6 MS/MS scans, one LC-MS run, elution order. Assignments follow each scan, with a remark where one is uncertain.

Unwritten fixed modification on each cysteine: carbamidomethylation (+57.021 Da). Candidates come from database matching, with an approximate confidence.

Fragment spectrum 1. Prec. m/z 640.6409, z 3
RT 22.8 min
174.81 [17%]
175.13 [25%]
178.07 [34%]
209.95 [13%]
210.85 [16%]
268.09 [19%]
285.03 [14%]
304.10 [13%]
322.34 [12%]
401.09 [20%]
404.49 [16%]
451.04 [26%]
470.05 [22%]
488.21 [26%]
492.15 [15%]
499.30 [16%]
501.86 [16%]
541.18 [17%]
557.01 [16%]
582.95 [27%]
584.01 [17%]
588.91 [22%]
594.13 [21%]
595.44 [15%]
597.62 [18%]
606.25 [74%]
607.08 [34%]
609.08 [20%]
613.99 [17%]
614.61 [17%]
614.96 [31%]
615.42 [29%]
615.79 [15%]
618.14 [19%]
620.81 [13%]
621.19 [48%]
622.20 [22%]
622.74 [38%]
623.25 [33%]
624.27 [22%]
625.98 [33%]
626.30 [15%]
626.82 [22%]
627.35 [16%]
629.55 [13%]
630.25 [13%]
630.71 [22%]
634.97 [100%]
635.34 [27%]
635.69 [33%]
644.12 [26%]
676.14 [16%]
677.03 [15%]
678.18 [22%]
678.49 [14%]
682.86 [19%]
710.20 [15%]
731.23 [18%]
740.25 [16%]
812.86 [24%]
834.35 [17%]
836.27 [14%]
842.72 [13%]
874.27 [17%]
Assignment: unidentified

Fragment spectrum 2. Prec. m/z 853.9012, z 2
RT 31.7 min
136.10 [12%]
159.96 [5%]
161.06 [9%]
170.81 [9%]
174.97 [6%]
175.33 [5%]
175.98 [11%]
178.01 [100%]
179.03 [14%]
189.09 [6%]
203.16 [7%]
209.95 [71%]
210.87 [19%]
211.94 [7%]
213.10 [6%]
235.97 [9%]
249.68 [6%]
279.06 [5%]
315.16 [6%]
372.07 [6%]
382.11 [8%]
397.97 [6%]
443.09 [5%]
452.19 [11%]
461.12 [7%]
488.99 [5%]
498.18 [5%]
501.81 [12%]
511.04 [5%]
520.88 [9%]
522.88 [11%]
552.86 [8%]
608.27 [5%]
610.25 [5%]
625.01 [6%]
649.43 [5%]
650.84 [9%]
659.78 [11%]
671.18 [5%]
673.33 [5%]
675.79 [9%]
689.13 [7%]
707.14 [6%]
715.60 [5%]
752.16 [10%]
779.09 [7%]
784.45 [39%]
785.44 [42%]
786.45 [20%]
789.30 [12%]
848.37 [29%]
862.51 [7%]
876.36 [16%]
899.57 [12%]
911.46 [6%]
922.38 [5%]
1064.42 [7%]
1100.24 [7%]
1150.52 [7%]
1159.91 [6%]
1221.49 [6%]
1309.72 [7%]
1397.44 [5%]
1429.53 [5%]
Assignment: no peptide assigned

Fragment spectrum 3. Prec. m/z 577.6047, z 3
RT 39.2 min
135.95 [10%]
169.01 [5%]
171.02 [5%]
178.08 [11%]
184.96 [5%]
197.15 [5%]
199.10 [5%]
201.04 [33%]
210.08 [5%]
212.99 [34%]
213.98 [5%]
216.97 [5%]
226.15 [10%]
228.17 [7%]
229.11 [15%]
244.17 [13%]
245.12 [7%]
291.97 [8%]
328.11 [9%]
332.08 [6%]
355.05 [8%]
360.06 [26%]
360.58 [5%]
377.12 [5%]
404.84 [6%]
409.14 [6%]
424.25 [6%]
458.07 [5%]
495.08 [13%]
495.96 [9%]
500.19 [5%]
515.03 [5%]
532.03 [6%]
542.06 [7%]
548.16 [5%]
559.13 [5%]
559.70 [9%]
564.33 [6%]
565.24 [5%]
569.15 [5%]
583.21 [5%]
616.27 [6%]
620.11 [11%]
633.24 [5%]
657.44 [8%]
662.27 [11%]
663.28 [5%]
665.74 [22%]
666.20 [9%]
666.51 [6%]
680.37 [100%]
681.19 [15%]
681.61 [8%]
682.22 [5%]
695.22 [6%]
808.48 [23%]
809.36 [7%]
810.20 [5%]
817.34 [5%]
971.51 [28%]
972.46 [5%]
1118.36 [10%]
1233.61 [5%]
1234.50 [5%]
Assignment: VEGDPDFYKPGTSYR (confident, 98%)
Ions assigned: 212.99: y3^2, 583.21: y5, 680.37: y6, 808.48: y7, 404.84: y7^2, 971.51: y8, 559.70: y9^2, 1233.61: y10, 665.74: y11^2, 229.11: b2, 662.27: y6-H2O, 201.04: a2 or b4^2, 135.95: imm. Y, 663.28: y6-H2O M+1, 681.19: y6 M+1, 809.36: y7 M+1, 972.46: y8 M+1

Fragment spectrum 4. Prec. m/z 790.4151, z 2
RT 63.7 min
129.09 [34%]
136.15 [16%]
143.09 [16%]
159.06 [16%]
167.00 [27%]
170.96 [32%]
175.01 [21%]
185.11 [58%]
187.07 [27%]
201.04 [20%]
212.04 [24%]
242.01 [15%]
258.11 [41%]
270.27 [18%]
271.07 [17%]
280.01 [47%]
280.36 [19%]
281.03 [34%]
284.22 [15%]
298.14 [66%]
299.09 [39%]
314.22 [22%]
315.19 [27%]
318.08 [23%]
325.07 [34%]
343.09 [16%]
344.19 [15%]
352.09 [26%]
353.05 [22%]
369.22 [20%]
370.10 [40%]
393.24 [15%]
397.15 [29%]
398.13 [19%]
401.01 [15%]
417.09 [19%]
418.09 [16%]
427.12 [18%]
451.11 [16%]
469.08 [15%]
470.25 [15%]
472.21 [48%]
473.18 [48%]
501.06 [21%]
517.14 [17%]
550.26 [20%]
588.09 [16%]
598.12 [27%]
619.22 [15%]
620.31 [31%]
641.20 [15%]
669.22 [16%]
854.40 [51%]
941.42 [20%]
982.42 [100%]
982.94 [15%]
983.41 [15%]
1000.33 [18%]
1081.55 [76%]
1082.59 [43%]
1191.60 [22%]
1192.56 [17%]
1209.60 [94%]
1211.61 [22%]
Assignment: EGAIQVQGQSLFFR (confident, 99%)
Ions assigned: 175.01: y1, 469.08: y3, 669.22: y5, 854.40: y7, 982.42: y8, 1081.55: y9, 1209.60: y10, 187.07: b2, 258.11: b3, 1191.60: y10-H2O, 159.06: a2, 343.09: a4, 1082.59: y9 M+1

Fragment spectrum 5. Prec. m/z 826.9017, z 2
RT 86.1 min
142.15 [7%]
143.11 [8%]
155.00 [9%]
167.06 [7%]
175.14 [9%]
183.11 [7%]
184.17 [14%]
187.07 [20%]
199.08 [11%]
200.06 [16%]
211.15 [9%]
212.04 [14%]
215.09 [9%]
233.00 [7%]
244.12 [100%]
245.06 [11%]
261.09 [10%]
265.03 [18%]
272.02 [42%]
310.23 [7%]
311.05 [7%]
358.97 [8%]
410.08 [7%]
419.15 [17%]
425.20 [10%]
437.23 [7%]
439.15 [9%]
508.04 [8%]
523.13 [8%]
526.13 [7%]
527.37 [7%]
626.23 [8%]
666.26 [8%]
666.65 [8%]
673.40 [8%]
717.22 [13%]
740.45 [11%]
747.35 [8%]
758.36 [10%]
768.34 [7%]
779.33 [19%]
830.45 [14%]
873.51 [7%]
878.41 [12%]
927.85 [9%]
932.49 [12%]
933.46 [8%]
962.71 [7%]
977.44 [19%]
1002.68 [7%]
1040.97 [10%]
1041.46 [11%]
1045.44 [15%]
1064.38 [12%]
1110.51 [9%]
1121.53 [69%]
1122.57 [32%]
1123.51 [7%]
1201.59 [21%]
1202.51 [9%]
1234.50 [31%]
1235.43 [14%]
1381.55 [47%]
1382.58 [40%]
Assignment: no peptide assigned

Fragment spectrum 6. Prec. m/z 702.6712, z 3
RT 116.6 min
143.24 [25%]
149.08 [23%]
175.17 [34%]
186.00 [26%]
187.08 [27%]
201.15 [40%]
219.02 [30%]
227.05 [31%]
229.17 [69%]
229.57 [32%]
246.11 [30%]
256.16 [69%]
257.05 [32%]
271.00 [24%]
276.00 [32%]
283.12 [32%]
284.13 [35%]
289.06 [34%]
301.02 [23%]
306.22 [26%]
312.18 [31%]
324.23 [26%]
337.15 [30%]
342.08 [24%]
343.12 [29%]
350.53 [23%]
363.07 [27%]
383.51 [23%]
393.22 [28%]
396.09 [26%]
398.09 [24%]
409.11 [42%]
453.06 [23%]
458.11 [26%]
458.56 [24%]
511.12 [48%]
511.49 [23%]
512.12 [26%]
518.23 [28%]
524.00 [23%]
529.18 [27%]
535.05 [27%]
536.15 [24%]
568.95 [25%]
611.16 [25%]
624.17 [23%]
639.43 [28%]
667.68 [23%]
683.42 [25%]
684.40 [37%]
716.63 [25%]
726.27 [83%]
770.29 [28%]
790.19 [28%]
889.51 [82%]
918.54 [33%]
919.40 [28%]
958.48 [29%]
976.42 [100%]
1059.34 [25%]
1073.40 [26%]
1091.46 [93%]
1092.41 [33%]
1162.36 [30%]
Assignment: no confident match

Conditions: The digesting enzyme was trypsin. Ion dissociation was performed by HCD. MS2 resolution: low (0.5 m/z tolerance).